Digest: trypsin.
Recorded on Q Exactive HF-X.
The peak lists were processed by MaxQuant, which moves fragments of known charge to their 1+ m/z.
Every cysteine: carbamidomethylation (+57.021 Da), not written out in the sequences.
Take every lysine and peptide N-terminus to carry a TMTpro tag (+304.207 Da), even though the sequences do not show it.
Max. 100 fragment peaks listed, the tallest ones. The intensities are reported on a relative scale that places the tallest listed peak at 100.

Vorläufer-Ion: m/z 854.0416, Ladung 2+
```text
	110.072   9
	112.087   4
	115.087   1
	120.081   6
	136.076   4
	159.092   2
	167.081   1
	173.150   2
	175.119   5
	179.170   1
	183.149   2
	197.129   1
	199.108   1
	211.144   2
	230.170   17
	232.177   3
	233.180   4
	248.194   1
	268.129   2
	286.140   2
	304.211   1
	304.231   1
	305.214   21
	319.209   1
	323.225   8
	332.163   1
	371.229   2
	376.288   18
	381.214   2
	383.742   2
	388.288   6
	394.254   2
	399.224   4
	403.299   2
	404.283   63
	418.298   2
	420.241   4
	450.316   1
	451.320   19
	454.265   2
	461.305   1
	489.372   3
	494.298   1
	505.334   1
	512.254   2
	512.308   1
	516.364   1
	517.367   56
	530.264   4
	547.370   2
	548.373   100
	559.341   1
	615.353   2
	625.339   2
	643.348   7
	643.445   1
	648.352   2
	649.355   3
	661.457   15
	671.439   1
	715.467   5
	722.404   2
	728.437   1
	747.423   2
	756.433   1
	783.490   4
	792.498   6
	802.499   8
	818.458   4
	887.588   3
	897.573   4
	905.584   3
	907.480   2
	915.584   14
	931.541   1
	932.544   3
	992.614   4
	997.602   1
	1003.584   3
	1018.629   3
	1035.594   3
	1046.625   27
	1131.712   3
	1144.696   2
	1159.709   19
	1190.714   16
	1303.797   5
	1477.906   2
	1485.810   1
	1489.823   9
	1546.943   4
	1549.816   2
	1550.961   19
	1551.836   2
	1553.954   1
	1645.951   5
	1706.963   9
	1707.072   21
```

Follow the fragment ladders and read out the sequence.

Neutral mass 1706.069 Da (precursor m/z 854.0416, 2+).

y-ion ladder, read starting at the C-terminus, from H2O plus a proton (19.018):
y1 451.320: +432.302 = K(+304.21)
y2 548.373: +97.053 = P
y3 661.457: +113.084 = L/I
y4 792.498: +131.041 = M
y5 905.584: +113.086 = L/I
y6 992.614: +87.030 = S
y8 1190.714: +198.100 = a gap (could be P + T, in either order)
y9 1303.797: +113.083 = L/I
Spacing between the final y ion and MH+: 403.28 = V with the terminal +304.21

b series (read from the N-terminus; start 1.007, a proton):
b1 404.283: +403.276 = V with the terminal +304.21
b2 517.367: +113.084 = L/I
b4 715.467: +198.100 = a gap (could be P + T, in either order)
b5 802.499: +87.032 = S
b6 915.584: +113.085 = L/I
b7 1046.625: +131.041 = M
b8 1159.709: +113.084 = L/I
From the end of the b ladder to the whole peptide (MH+, less water): 529.36 = a gap (could be K(+304.21) + P, in either order)

Partial sequence: VL[198.100]SLMLPK. Any L could be I.

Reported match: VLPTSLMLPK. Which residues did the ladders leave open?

The gap of 198.100 is PT, calculated 198.100.
Total: 1706.066 Da calculated, 1706.069 Da from the precursor.

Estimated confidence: secure
Fragment assignments: y2 = 548.373 | b1 = 404.283 | b2 = 517.367 | b7 = 1046.625 | p = 1707.072 | whole tag = 305.214 | y1 = 451.320 | b8 = 1159.709 | a1 = 376.288 | y8 = 1190.714 | y3 = 661.457 | b6 = 915.584 | b5 = 802.499 | PTSLML internal = 643.348 | y4 = 792.498 | y9 = 1303.797 | b4 = 715.467 | PTSLM internal = 530.264 | b6-H2O = 897.573 | y6 = 992.614 | LPTS internal = 399.224 | a2 = 489.372 | a7 = 1018.629 | a6 = 887.588 | y5 = 905.584 | a8 = 1131.712 | LP internal = 211.144 | PTS-H2O internal = 268.129 | LP-CO internal = 183.149 | PTS internal = 286.140 | PT internal = 199.108 | SLM internal = 332.163 | y3-H2O = 643.445